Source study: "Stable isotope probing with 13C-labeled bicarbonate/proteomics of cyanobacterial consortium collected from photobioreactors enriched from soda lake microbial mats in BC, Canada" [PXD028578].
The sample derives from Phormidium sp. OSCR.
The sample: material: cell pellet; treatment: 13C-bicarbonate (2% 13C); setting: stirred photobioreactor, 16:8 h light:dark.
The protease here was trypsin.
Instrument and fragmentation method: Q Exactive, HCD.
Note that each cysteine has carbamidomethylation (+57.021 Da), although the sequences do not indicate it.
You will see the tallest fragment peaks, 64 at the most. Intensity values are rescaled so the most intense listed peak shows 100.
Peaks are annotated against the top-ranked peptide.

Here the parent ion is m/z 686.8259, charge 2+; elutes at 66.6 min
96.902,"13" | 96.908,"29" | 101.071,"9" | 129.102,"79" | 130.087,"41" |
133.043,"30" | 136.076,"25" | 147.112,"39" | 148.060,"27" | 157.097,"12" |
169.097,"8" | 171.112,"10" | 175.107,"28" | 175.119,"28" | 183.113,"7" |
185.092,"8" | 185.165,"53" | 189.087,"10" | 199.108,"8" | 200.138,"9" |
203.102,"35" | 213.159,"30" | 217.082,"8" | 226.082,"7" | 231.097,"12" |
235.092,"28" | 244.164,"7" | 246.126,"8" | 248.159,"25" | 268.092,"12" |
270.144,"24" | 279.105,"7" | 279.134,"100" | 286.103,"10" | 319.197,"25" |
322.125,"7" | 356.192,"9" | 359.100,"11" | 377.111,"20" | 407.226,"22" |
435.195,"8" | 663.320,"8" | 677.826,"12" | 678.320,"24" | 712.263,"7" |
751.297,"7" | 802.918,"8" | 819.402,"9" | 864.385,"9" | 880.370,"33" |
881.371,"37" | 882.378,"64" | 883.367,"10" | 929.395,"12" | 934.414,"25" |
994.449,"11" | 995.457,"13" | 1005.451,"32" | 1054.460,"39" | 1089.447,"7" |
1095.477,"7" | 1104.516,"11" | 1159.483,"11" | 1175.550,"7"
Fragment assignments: nothing assigned
Proposed peptide: no confident match
Measured neutral mass: 1371.637 Da